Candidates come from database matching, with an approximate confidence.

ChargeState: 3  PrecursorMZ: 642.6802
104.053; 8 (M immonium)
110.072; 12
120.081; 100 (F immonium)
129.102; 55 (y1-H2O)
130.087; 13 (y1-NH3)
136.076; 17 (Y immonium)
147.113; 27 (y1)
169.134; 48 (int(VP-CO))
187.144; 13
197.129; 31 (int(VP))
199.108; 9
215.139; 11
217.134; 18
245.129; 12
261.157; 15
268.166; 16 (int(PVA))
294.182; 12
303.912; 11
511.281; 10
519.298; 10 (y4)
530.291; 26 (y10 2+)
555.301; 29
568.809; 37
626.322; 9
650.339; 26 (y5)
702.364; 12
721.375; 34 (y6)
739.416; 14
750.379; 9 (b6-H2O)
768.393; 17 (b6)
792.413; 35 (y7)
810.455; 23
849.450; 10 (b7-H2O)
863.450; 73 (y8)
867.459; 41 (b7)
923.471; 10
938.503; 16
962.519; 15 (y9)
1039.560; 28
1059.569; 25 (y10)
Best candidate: LKYFDTVPVAAAMC[Carbamidomethyl]VLK
Confidence: near certain
Molecular formula: C89H144N20O23S2 | Monoisotopic mass: 1925.0155 Da | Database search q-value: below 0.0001 | Protein match: Splicing factor 3B subunit 3 (Sf3b3, Q921M3) | Protein positions: 327-343 | Taxon: Mus musculus | Order not shown by the fragments: L1-T6, C14-L16

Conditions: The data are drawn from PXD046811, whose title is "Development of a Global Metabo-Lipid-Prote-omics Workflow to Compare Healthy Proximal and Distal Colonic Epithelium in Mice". The biological material was derived from Mus musculus. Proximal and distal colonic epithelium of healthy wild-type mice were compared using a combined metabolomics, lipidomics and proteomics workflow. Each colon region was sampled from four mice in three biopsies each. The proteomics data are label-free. Recorded for this sample: genotype: wild type; health: healthy. The protease here was trypsin. The fragmentation method was HCD, and the measurements were made on Q Exactive HF-X.